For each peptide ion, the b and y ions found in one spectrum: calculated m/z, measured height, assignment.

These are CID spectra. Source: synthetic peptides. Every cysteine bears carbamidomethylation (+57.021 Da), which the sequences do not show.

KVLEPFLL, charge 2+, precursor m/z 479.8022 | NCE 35
{228.171, 0.01} b2
{245.186, 0.18} y2
{341.255, 0.16} b3
{357.713, 0.09} b6²⁺
{392.254, 0.03} y3
{414.255, 0.63} b7²⁺
{470.297, 0.94} b4
{489.307, 0.69} y4
{567.350, 0.02} b5
{618.350, 0.18} y5
{714.419, 0.40} b6
{731.434, 0.03} y6
{827.503, 1.00} b7

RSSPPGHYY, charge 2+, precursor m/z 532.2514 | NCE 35
{182.081, 0.02} y1
{331.172, 0.04} b3
{345.145, 0.24} y2
{360.183, 1.00} b7²⁺
{410.685, 0.01} y7²⁺
{428.225, 0.29} b4
{441.714, 0.92} b8²⁺
{482.203, 0.03} y3
{525.278, 0.02} b5
{582.299, 0.19} b6
{636.278, 0.03} y5
{719.358, 0.48} b7
{733.330, 0.05} y6

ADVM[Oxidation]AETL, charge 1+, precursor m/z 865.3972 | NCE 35
{362.192, 0.02} y3
{433.175, 0.13} b4
{504.212, 0.17} b5
{580.265, 0.07} y5
{633.255, 1.00} b6
{679.333, 0.08} y6
{734.303, 0.98} b7

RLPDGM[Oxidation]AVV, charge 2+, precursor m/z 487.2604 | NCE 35
{217.155, 0.01} y2
{270.192, 0.01} b2
{379.187, 0.11} b7²⁺
{428.721, 1.00} b8²⁺
{686.329, 0.01} b6
{704.328, 0.01} y7
{757.366, 0.09} b7
{856.435, 0.06} b8

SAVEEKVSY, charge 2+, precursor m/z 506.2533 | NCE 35
{159.076, 0.10} b2
{182.081, 0.20} y1
{258.145, 0.16} b3
{269.113, 0.36} y2
{368.182, 0.03} y3
{387.187, 0.13} b4
{415.716, 0.04} b8²⁺
{427.219, 1.00} y7²⁺
{462.737, 0.01} y8²⁺
{496.277, 0.18} y4
{516.230, 0.04} b5
{625.319, 0.31} y5
{644.325, 0.06} b6
{743.393, 0.54} b7
{754.362, 0.77} y6
{830.425, 0.49} b8
{853.430, 0.46} y7

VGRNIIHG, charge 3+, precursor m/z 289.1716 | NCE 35
{213.098, 0.01} y2
{270.666, 0.04} b5²⁺
{326.182, 0.06} y3
{327.208, 0.01} b6²⁺
{355.209, 0.04} y6²⁺
{383.720, 1.00} y7²⁺
{395.738, 0.02} b7²⁺

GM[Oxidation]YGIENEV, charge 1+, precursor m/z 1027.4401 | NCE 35
{368.127, 0.01} b3
{425.149, 0.01} b4
{490.214, 0.05} y4
{538.233, 0.19} b5
{603.298, 0.34} y5
{660.320, 0.05} y6
{667.276, 0.42} b6
{781.319, 0.18} b7
{823.383, 0.63} y7
{910.361, 1.00} b8

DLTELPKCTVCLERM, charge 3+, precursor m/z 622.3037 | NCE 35
{229.118, 0.07} b2
{306.159, 0.05} y2
{330.166, 0.06} b3
{354.662, 0.20} y5²⁺
{404.196, 0.03} y6²⁺
{435.202, 0.18} y3
{459.209, 0.06} b4
{529.763, 0.12} b9²⁺
{534.735, 0.04} y8²⁺
{548.286, 0.25} y4
{572.293, 0.34} b5
{579.297, 0.32} b10²⁺
{598.783, 0.03} y9²⁺
{647.309, 0.63} y10²⁺
{659.312, 0.20} b11²⁺
{669.345, 0.01} b6
{703.851, 0.39} y11²⁺
{708.317, 1.00} y5
{715.855, 0.14} b12²⁺
{768.373, 0.32} y12²⁺
{780.376, 0.08} b13²⁺
{807.385, 0.06} y6
{818.896, 0.86} y13²⁺
{858.426, 0.36} b14²⁺
{908.433, 0.01} y7
{1058.519, 0.07} b9
{1157.587, 0.07} b10

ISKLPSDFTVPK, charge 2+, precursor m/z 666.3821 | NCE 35
{244.166, 0.07} y2
{329.218, 0.09} b3
{442.302, 0.35} b4
{445.735, 0.01} y8²⁺
{502.277, 0.01} y9²⁺
{566.324, 0.19} y10²⁺
{591.350, 0.07} y5
{609.840, 0.09} y11²⁺
{741.414, 0.04} b7
{793.409, 0.02} y7
{888.483, 0.02} b8
{890.462, 1.00} y8
{1003.546, 0.20} y9
{1088.599, 0.13} b10
{1131.641, 0.02} y10

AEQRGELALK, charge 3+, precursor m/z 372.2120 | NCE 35
{201.087, 0.18} b2
{222.663, 0.01} y4²⁺
{243.127, 0.02} b4²⁺
{331.234, 0.04} y3
{336.159, 0.03} b6²⁺
{392.701, 0.02} b7²⁺
{393.745, 0.05} y7²⁺
{428.220, 0.01} b8²⁺
{444.318, 0.06} y4
{457.775, 1.00} y8²⁺
{522.296, 0.23} y9²⁺

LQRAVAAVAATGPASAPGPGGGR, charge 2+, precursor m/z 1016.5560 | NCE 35
{398.251, 0.15} b3
{443.236, 0.11} y5
{469.288, 0.06} b4
{500.258, 0.07} y6
{526.814, 0.01} b11²⁺
{541.273, 0.02} y13²⁺
{555.325, 0.01} b12²⁺
{568.357, 0.07} b5
{597.310, 0.71} y7
{639.394, 0.13} b6
{661.844, 0.02} y16²⁺
{668.347, 0.23} y8
{697.363, 0.01} y17²⁺
{710.431, 0.16} b7
{755.379, 0.19} y9
{766.931, 0.01} b17²⁺
{782.416, 0.05} y19²⁺
{795.442, 0.02} b18²⁺
{809.499, 0.31} b8
{817.934, 0.01} y20²⁺
{826.417, 0.04} y10
{843.968, 0.04} b19²⁺
{872.479, 0.02} b20²⁺
{880.536, 0.28} b9
{895.985, 0.29} y21²⁺
{900.989, 0.02} b21²⁺
{923.469, 0.46} y11
{929.500, 0.02} b22²⁺
{951.573, 0.36} b10
{960.014, 0.11} y22²⁺
{980.491, 0.71} y12
{1052.621, 0.18} b11
{1081.538, 0.57} y13
{1109.643, 0.23} b12
{1152.576, 0.52} y14
{1206.695, 0.07} b13
{1223.613, 1.00} y15
{1277.732, 0.17} b14
{1322.681, 0.44} y16
{1364.765, 0.25} b15
{1393.718, 0.40} y17
{1435.802, 0.99} b16
{1464.755, 0.49} y18
{1563.824, 0.19} y19
{1589.876, 0.16} b18
{1634.861, 0.46} y20
{1686.929, 0.02} b19
{1743.950, 0.02} b20
{1800.972, 0.01} b21
{1857.993, 0.16} b22

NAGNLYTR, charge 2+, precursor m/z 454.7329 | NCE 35
{175.119, 0.03} y1
{186.087, 0.25} b2
{243.109, 0.04} b3
{276.167, 0.10} y2
{357.152, 0.11} b4
{397.711, 0.10} y7²⁺
{439.230, 0.36} y3
{470.236, 0.11} b5
{552.314, 0.21} y4
{633.299, 0.03} b6
{666.357, 0.14} y5
{723.378, 1.00} y6
{734.347, 0.02} b7
{794.416, 0.03} y7

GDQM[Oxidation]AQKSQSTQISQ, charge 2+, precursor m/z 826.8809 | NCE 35
{234.108, 0.04} y2
{347.193, 0.10} y3
{448.150, 0.04} b4
{475.251, 0.12} y4
{519.187, 0.08} b5
{539.235, 0.01} b10²⁺
{567.791, 0.02} y10²⁺
{576.299, 0.13} y5
{603.310, 0.02} y11²⁺
{647.245, 0.22} b6
{653.788, 0.17} b12²⁺
{663.331, 0.18} y6
{676.827, 0.05} y12²⁺
{710.330, 1.00} b13²⁺
{740.857, 0.19} y13²⁺
{753.846, 0.84} b14²⁺
{775.340, 0.19} b7
{791.389, 0.16} y7
{798.370, 0.04} y14²⁺
{862.372, 0.14} b8
{878.421, 0.20} y8
{990.431, 0.36} b9
{1006.516, 0.19} y9
{1077.463, 0.18} b10
{1134.575, 0.07} y10
{1178.511, 0.24} b11
{1205.612, 0.08} y11
{1306.569, 0.31} b12
{1419.653, 0.32} b13
{1506.685, 0.04} b14